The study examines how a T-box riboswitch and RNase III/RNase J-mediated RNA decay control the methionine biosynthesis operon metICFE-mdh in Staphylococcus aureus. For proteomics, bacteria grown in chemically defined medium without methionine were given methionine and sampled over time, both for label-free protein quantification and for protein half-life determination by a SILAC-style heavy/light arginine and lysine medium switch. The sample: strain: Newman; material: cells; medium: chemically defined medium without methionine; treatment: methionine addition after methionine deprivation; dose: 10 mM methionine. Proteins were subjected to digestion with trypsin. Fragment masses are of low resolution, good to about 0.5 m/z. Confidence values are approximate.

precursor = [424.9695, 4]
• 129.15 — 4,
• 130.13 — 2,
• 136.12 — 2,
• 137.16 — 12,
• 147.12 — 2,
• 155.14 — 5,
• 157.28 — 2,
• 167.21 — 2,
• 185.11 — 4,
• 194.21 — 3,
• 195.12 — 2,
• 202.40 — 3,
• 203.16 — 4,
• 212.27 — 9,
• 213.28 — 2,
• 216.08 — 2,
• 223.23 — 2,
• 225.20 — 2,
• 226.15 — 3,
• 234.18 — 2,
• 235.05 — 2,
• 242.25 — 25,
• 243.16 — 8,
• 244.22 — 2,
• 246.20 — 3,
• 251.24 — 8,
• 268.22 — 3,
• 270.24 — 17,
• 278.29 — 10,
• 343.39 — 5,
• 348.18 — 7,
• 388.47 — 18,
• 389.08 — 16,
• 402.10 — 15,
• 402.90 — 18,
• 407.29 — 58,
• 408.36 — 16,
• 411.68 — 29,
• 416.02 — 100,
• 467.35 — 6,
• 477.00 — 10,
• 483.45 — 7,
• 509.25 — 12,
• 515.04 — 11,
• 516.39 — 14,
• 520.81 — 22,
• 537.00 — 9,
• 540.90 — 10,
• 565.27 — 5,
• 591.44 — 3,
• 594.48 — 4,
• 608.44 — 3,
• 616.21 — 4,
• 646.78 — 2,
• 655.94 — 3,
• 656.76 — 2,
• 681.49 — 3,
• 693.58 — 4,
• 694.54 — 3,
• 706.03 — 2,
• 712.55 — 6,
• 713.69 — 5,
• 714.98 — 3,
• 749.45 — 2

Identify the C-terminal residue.
K (lysine).

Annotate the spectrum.
137.16 y1-H2O; 155.14 y1; 402.90 y7-H2O(2+); 411.68 y7(2+); 516.39 b4; 520.81 y13(3+); 537.00 b9-H2O(2+); 540.90 y9(2+); 591.44 y10(2+); 646.78 b11(2+)

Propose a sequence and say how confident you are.
1. HIEK[Label:13C(6)15N(2)]TEEQSSDK[Label:13C(6)15N(2)]NK[Label:13C(6)15N(2)], 0.98

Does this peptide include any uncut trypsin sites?
No missed cleavages.

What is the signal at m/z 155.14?
The ion y1 gives the peak at m/z 155.14; it corresponds to the last residue (K), charge 1+.

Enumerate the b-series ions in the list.
b4 and b11.

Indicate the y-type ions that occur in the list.
y1, y7, y9, y10 and y13.